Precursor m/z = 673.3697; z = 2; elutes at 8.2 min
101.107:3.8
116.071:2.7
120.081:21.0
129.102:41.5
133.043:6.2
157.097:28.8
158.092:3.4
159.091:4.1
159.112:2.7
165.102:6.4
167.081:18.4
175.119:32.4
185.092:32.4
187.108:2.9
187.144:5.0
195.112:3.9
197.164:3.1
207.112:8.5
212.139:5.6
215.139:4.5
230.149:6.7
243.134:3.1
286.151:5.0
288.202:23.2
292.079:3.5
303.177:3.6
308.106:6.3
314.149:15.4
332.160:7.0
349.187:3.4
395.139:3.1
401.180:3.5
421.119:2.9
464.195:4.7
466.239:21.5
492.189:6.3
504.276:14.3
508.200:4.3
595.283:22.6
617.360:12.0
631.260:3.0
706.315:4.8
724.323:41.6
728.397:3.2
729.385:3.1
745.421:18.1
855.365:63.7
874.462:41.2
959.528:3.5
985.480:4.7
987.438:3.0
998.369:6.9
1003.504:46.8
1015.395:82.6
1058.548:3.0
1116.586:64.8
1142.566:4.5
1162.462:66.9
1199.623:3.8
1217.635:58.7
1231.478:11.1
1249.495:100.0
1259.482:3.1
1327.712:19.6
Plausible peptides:
#1 KTLEEQISEIR, 0.99
PTMs: none | Elemental formula: C57H100N16O21 | Calculated mass: 1344.7249 Da | Precursor error: -0.0 ppm | Bonds covered: 9 of 10 | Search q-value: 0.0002 | Precursor neutral mass: 1344.725 Da | Order not fixed by the main ion series: S8-E9
Explained peaks:
101.107:3.8 "a(1)"
116.071:2.7 "?"
120.081:21.0 "?"
129.102:41.5 "?"
133.043:6.2 "?"
157.097:28.8 "?"
158.092:3.4 "y(1)-NH3"
159.091:4.1 "?"
159.112:2.7 "?"
165.102:6.4 "?"
167.081:18.4 "?"
175.119:32.4 "y(1)"
185.092:32.4 "?"
187.108:2.9 "?"
187.144:5.0 "?"
195.112:3.9 "?"
197.164:3.1 "?"
207.112:8.5 "?"
212.139:5.6 "b(2)-H2O"
215.139:4.5 "?"
230.149:6.7 "b(2)"
243.134:3.1 "?"
286.151:5.0 "?"
288.202:23.2 "y(2)"
292.079:3.5 "?"
303.177:3.6 "?"
308.106:6.3 "?"
314.149:15.4 "?"
332.160:7.0 "?"
349.187:3.4 "?"
395.139:3.1 "?"
401.180:3.5 "?"
421.119:2.9 "?"
464.195:4.7 "?"
466.239:21.5 "?"
492.189:6.3 "?"
504.276:14.3 "y(4)"
508.200:4.3 "?"
595.283:22.6 "?"
617.360:12.0 "y(5)"
631.260:3.0 "?"
706.315:4.8 "?"
724.323:41.6 "?"
728.397:3.2 "y(6)-NH3"
729.385:3.1 "?"
745.421:18.1 "y(6)"
855.365:63.7 "?"
874.462:41.2 "y(7)"
959.528:3.5 "?"
985.480:4.7 "?"
987.438:3.0 "?"
998.369:6.9 "?"
1003.504:46.8 "y(8)"
1015.395:82.6 "?"
1058.548:3.0 "?"
1116.586:64.8 "y(9)"
1142.566:4.5 "?"
1162.462:66.9 "?"
1199.623:3.8 "y(10)-H2O"
1217.635:58.7 "y(10)"
1231.478:11.1 "?"
1249.495:100.0 "?"
1259.482:3.1 "?"
1327.712:19.6 "?"

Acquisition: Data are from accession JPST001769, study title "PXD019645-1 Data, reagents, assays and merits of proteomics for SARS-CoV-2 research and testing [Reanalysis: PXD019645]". Digestion of the proteins employed trypsin. Instrument used: Orbitrap Fusion Lumos.